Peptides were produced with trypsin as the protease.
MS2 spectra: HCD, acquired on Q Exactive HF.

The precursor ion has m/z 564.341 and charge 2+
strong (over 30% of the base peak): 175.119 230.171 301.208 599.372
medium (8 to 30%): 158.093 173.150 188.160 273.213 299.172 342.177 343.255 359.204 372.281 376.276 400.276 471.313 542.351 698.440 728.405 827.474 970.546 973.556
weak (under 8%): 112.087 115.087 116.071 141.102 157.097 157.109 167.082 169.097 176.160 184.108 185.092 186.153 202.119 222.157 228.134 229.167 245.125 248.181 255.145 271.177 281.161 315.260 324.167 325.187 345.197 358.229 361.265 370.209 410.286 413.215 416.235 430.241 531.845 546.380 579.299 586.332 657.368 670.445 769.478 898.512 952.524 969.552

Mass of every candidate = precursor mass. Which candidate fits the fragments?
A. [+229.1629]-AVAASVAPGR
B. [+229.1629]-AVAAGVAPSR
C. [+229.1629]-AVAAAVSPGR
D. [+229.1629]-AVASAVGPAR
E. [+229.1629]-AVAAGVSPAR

Answer: B
The counts of b and y ions that match are 9 for A, 14 for B, 9 for C, 7 for D and 12 for E.

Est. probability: 99%
Fragment ions: imm. R-NH3 = 112.087; internal AP-CO = 141.102; internal GV = 157.097; y1-H2O = 157.109; y1-NH3 = 158.093; internal PS-H2O = 167.082; internal AP = 169.097; y1 = 175.119; internal PS = 185.092; internal AGV = 228.134; intact tag = 230.171; y2-NH3 = 245.125; a1 = 273.213; internal VAAG = 299.172; b1 = 301.208; internal GVAP = 325.187; y3-NH3 = 342.177; y3 = 359.204; a2 = 372.281; b2 = 400.276; y4-NH3 = 413.215; y4 = 430.241; b3 = 471.313; b4 = 542.351; y6 = 586.332; b5 = 599.372; y7 = 657.368; a6 = 670.445; b6 = 698.440; y8 = 728.405; b7 = 769.478; y9 = 827.474